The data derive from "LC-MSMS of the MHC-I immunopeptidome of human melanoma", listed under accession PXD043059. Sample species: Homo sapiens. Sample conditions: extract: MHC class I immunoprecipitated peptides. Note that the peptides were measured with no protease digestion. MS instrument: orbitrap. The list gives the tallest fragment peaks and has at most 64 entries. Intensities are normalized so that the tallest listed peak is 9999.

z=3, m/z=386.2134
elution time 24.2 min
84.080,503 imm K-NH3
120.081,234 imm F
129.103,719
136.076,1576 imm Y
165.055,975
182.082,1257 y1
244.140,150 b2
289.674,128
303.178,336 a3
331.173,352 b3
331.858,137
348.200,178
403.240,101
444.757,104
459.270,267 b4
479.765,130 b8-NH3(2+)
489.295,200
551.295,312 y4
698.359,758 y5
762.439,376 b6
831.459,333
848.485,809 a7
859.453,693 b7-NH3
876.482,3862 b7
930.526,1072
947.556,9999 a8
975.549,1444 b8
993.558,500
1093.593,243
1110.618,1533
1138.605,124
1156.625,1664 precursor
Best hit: RSSKFRNVY 99%
PTMs: none; Formula: C51H81N17O14; Theoretical neutral mass: 1155.6149 Da; Mass error: +3.0 ppm; Matched intensity: 80%; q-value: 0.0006; Order not fixed by the main ion series: R1-S2